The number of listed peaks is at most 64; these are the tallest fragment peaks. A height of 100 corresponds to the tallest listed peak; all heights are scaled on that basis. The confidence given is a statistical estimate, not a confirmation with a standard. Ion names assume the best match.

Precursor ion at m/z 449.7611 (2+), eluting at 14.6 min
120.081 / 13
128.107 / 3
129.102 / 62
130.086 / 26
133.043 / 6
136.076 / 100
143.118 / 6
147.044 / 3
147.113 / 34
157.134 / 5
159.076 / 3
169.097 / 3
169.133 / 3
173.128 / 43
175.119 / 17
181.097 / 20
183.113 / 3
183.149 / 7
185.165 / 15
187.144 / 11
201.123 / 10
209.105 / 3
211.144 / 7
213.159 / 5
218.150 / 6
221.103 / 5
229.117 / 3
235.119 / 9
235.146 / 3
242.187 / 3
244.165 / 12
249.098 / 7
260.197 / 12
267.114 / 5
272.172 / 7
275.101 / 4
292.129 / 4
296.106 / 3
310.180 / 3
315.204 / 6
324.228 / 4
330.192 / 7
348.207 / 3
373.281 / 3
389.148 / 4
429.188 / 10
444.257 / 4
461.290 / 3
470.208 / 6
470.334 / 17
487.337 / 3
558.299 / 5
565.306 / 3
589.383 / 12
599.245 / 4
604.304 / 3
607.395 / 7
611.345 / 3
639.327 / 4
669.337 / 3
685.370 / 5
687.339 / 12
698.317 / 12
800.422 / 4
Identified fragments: 147.113 -> y1 +K, 260.197 -> y2 +L, 373.281 -> y3 +I, 470.334 -> y4 +P, 607.395 -> y5 +H, 292.129 -> b2 +YQ, 429.188 -> b3 +H, 639.327 -> b5 +PI, 129.102 -> y1-H2O, 130.086 -> y1-NH3, 242.187 -> y2-H2O, 275.101 -> b2-NH3, 324.228 -> internal-PIL, 461.290 -> internal-HPIL, 136.076 -> imm Y
Candidate: YQHPILK
Estimated confidence: high
Theoretical neutral mass: 897.5072 Da
Share of listed intensity explained: 46%
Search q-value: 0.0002
Precursor neutral mass: 897.508 Da
Stretches of unproven order: Y1-Q2

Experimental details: Proteins were proteolysed with trypsin. Acquired on Q Exactive HF with HCD.